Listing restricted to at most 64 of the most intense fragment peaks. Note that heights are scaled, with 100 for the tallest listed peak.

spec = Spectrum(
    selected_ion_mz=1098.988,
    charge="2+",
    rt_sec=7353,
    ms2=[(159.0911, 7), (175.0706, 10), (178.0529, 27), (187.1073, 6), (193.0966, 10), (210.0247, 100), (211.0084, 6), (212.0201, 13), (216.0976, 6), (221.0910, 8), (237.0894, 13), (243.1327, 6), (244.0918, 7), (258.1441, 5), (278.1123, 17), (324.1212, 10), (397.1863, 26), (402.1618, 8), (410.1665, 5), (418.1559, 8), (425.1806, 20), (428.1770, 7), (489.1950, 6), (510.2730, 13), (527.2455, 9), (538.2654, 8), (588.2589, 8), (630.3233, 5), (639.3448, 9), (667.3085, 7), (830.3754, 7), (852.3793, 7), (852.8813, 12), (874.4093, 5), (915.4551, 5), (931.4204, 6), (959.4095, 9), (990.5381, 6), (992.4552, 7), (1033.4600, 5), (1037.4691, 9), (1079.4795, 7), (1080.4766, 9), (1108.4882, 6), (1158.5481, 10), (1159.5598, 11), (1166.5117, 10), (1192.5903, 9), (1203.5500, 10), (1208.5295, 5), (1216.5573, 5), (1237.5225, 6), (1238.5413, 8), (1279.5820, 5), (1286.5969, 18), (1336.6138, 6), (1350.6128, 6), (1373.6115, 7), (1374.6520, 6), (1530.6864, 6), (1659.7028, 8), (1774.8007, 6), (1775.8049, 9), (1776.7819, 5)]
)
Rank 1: GYGFIEYEKAQSSQDAVSSM 0.99
Modified residues: none; Formula: C95H141N23O35S; Calculated mass: 2195.9681 Da; Matched intensity: 42%; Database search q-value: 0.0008; Observed mass: 2195.961 Da; Specificity: one end was not made by the enzyme; Stretches of unproven order: G1-Y2, K9-A10, S13-D15, S19-M20
Identified fragments: 397.1863 -> a4, 425.1806 -> b4, 1286.5969 -> b11, 278.1123 -> b3, 510.2730 -> a5, 237.0894 -> y2, 852.8813 -> b15++ M+1, 1159.5598 -> b10 M+1, 1158.5481 -> b10, 324.1212 -> y3, 193.0966 -> a2, 959.4095 -> b8, 1775.8049 -> b16 M+1, 538.2654 -> b5, 418.1559 -> int(SSQD), 221.0910 -> b2, 402.1618 -> int(SQDA), 1659.7028 -> y15, 667.3085 -> b6, 1373.6115 -> b12, 830.3754 -> b7, 852.3793 -> b15++, 1774.8007 -> b16, 931.4204 -> a8, 1530.6864 -> y14, 258.1441 -> int(AVS)

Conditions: The study's record names Homo sapiens and Mus musculus. Protease for the digest: trypsin. Acquired on Q Exactive.